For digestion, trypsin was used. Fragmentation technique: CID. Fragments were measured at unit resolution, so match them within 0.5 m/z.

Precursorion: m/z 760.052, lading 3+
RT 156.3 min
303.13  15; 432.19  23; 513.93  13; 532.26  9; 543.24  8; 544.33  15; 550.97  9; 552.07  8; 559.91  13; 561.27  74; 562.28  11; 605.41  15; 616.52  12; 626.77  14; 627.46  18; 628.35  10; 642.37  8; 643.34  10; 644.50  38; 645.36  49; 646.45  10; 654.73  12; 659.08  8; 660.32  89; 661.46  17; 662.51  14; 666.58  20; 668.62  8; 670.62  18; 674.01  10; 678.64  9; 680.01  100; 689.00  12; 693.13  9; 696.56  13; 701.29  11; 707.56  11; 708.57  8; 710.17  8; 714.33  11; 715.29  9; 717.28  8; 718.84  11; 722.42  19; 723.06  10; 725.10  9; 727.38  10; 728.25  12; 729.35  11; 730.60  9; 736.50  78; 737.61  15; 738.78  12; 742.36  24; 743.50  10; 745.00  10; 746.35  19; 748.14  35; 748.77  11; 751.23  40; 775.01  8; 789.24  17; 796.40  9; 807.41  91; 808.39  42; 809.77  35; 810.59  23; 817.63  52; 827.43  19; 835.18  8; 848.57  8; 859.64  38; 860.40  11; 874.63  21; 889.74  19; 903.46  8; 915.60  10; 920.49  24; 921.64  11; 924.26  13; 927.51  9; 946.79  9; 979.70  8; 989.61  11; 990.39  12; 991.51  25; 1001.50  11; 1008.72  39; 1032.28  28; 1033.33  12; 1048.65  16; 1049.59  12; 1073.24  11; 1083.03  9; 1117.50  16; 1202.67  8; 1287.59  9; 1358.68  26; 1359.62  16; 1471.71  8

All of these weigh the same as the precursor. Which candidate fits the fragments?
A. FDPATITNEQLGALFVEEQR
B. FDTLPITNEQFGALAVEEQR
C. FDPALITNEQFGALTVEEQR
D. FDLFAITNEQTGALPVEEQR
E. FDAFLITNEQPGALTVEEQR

FDPATITNEQLGALFVEEQR, candidate A.

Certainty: 99%
Peaks accounted for:
y(2): 303.13
y(3): 432.19
b(5): 532.26
y(4)-H2O: 543.24
y(4): 561.27
y(4) 13C: 562.28
y(5)-H2O: 642.37
y(5)-NH3: 643.34
b(12)(2+): 644.50
b(6) or y(11)(2+): 645.36
y(5): 660.32
y(5) 13C: 661.46
b(13)(2+): 680.01
y(12)(2+): 710.17
b(14)-H2O(2+): 727.38
b(14)(2+): 736.50
b(7): 746.35
y(6): 807.41
y(6) 13C: 808.39
b(15)(2+): 809.77
y(14)(2+): 817.63
b(16)(2+): 859.64
y(7)-NH3: 903.46
y(7): 920.49
y(7) 13C: 921.64
b(17)(2+) or y(16)(2+): 924.26
b(18)-H2O(2+): 979.70
y(8): 991.51
y(18)(2+): 1008.72
y(9): 1048.65
y(9) 13C: 1049.59
b(10): 1117.50
b(12): 1287.59
b(13): 1358.68
b(13) 13C: 1359.62
b(14): 1471.71